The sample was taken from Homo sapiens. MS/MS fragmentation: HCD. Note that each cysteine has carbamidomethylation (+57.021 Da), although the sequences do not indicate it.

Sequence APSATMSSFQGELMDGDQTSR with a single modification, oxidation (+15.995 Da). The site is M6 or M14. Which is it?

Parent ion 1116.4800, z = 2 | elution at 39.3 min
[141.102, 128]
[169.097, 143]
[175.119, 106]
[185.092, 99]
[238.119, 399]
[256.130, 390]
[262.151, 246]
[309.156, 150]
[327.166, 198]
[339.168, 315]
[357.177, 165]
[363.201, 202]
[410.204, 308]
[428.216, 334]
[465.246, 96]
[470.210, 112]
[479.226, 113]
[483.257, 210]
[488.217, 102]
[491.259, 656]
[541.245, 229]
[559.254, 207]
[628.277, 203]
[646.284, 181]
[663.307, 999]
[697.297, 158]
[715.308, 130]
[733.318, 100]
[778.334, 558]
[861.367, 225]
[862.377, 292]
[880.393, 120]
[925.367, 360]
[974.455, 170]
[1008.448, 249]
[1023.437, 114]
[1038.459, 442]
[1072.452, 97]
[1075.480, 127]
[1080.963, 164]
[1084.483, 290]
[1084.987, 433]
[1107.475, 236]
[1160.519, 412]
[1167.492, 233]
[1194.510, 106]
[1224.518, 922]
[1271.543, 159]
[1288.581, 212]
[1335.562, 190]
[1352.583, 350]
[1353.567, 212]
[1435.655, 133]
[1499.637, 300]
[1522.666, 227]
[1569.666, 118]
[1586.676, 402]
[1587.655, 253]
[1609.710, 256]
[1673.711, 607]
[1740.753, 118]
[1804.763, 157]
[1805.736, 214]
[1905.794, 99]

It is on M14, making the peptide APSATMSSFQGELM(+15.99)DGDQTSR. Take y9 at 1038.459, y11 at 1224.518 and y15 at 1673.711: this evidence fits M14 and not M6.

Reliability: secure
Interpreted peaks: 175.119 [y1 +R], 262.151 [y2 +S], 363.201 [y3 +T], 491.259 [y4 +Q], 663.307 [y6 +GD], 778.334 [y7 +D], 925.367 [y8 +M(+15.99)], 1038.459 [y9 +L], 1167.492 [y10 +E], 1224.518 [y11 +G], 1352.583 [y12 +Q], 1499.637 [y13 +F], 1586.676 [y14 +S], 1673.711 [y15 +S], 1804.763 [y16 +M], 1905.794 [y17 +T], 1080.963 [y20²⁺ +PSA], 169.097 [b2 +AP], 256.130 [b3 +S], 327.166 [b4 +A], 428.216 [b5 +T], 559.254 [b6 +M], 646.284 [b7 +S], 733.318 [b8 +S], 880.393 [b9 +F], 1008.448 [b10 +Q], 1194.510 [b12 +GE], 1569.666 [b15 +LM(+15.99)D], 861.367 [y8-CH4SO], 974.455 [y9-CH4SO], 1160.519 [y11-CH4SO], 1288.581 [y12-CH4SO], 1335.562 [y12-NH3], 1435.655 [y13-CH4SO], 1609.710 [y15-CH4SO], 1740.753 [y16-CH4SO], 1023.437 [y19-H2O²⁺], 1072.452 [y20-NH3²⁺], 238.119 [b3-H2O], 309.156 [b4-H2O], 410.204 [b5-H2O], 541.245 [b6-H2O], 628.277 [b7-H2O], 715.308 [b8-H2O], 862.377 [b9-H2O], 141.102 [a2], 1084.483 [prec-CH4SO²⁺], 1107.475 [prec-H2O²⁺], 185.092 [internal PS], 357.177 [internal PSAT], 488.217 [internal PSATM], 1084.987 [prec-CH4SO²⁺ 13C]